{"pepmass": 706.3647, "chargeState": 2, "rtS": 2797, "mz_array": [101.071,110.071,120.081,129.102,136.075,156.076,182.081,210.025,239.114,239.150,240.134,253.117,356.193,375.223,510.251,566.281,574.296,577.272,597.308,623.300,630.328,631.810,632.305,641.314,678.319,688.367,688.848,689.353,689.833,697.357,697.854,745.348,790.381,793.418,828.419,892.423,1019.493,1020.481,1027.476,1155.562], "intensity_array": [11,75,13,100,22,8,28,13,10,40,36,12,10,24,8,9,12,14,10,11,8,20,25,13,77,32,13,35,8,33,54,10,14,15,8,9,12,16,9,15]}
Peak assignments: 375.223 -> y3 | 1027.476 -> y8 | 1155.562 -> y9 | 239.150 -> b2-H2O | 240.134 -> b2-NH3 | 630.328 -> b5-NH3 | 745.348 -> b6-NH3 | 892.423 -> b7-NH3 | 1019.493 -> b8-H2O | 1020.481 -> b8-NH3 | 510.251 -> b8-H2O++ | 574.296 -> b9-H2O++ | 631.810 -> b10-H2O++ | 632.305 -> b10-NH3++ | 101.071 -> a1 | 697.357 -> p-H2O++ | 697.854 -> p-NH3++ | 120.081 -> F immonium
Call: QKKFDDFQKDL
Est. probability: 0.90
Molecular formula: C64H98N16O20; Share of listed intensity explained: 40%; Cleavages seen: 3 of 10; Taxon: Homo sapiens; Precursor neutral mass: 1410.715 Da; Residues the ladder does not order: Q1-K2, F4-Q8, K9-L11

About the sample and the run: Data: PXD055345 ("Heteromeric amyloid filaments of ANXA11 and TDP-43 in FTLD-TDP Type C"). Biological source: Homo sapiens. Sarkosyl-insoluble filaments were extracted from cortex of individuals with FTLD-TDP Type C and analysed by chymotryptic peptide mass spectrometry. The aim was to identify the proteins that make up the filaments, including ANXA11 together with TDP-43. Runs are STAGE-tip peptide fractions from two individuals. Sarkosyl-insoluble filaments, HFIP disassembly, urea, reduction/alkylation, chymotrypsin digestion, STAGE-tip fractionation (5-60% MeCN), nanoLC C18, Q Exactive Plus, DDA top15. Sample conditions: material: prefrontal cortex, sarkosyl-insoluble filament extract; clinical group: FTLD-TDP type C; extract: sarkosyl-insoluble, chymotrypsin digest; fraction: 1. For digestion, chymotrypsin was used. The instrument was Q Exactive Plus, and the fragmentation method was HCD.